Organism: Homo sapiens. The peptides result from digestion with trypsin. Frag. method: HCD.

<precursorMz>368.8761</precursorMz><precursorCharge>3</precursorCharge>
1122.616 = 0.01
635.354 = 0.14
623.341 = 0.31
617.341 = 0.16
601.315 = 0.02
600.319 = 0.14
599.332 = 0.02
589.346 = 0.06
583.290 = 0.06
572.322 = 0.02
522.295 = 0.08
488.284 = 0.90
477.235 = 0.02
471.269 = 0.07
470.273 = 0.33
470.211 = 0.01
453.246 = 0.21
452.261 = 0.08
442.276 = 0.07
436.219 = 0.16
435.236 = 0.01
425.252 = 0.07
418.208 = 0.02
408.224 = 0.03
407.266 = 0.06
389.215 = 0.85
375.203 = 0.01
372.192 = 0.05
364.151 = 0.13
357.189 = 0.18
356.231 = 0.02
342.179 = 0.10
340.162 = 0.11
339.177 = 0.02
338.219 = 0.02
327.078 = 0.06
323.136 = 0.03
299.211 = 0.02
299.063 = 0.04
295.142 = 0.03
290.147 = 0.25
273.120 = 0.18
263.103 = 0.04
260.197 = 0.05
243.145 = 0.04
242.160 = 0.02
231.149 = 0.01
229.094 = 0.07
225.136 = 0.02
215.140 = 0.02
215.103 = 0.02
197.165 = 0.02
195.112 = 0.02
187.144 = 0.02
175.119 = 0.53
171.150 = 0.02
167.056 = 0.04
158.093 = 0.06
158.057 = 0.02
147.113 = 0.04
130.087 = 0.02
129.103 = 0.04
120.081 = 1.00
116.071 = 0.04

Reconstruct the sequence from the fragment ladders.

Precursor at m/z 368.8761 and 3+, hence neutral mass 1103.606 Da.

y ladder (C-terminus first), start = water + proton (19.018):
y1 175.119: +156.101 = R
y2 290.147: +115.028 = D
y3 389.215: +99.068 = V
y4 488.284: +99.069 = V
y5 635.354: +147.070 = F
Step from the final y ion to the whole peptide (MH+): 469.26 = a gap of unknown composition

Reading from the N-terminal end, the b series starts at a proton (1.007):
b2 243.145: +242.138 = perhaps E + L/I, or K + N (order unknown)
b3 357.189: +114.044 = N
b4 470.273: +113.084 = L/I
b5 617.341: +147.068 = F

That gives <242.138>NLFVVDR; these steps do not settle the rest. Any L could be I.

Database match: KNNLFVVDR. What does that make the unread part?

Gap 242.138 -> KN (242.138)
Its calculated mass is 1103.609 Da, and the precursor gives 1103.606.

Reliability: secure
Peaks accounted for: {"imm. F": 120.08, "y4": 488.28, "y3": 389.22, "y1": 175.12, "b4": 470.27, "y2": 290.15, "b4-17": 453.25, "y2-17": 273.12, "b3": 357.19, "b5": 617.34, "y5": 635.35, "b5-17": 600.32, "b3-17": 340.16, "NNL internal": 342.18, "b4-18": 452.26, "a4": 442.28, "NN internal": 229.09, "a5": 589.35, "y1-17": 158.09, "y3-17": 372.19, "b2": 243.15, "VD internal": 215.10, "b3-18": 339.18, "y3(2+)": 195.11, "b2-18": 225.14, "b5-18": 599.33, "NLF internal": 375.20}